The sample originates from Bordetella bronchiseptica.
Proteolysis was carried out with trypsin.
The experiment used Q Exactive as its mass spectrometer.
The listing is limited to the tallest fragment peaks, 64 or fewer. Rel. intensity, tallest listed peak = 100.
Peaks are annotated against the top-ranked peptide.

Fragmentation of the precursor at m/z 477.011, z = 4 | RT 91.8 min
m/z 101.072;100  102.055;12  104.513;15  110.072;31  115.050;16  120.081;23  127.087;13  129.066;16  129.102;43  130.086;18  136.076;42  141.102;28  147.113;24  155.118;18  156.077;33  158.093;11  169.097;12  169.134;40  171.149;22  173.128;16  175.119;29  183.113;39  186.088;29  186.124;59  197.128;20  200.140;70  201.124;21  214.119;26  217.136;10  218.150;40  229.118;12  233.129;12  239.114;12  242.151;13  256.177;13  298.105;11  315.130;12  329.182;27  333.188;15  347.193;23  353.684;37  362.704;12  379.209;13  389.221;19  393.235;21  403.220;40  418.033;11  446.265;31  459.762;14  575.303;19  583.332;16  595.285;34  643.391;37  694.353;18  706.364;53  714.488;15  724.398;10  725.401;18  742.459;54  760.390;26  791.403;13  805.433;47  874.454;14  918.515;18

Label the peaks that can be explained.
147.11: y1
218.15: y2
347.19: y3
446.27: y4
575.30: y5
760.39: y7
256.18: b2
393.24: b3
706.36: b6
353.68: b6²⁺
805.43: b7
403.22: b7²⁺
918.52: b8
459.76: b8²⁺
129.10: y1-H2O
130.09: y1-NH3
200.14: y2-H2O
201.12: y2-NH3
329.18: y3-H2O
120.08: b2-NH3²⁺
315.13: int(GQE)
101.07: Imm-Q
102.06: Imm-E
110.07: Imm-H

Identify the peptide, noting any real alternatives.
VRHPSEVLQVGQEVEAK
Conf.: 0.99

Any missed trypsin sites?
1 skipped, after R2.

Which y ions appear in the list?
y1, y2, y3, y4, y5 and y7.

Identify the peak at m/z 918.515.
m/z 918.515 corresponds to b8, i.e. the first 8 residues (VRHPSEVL), charge 1+.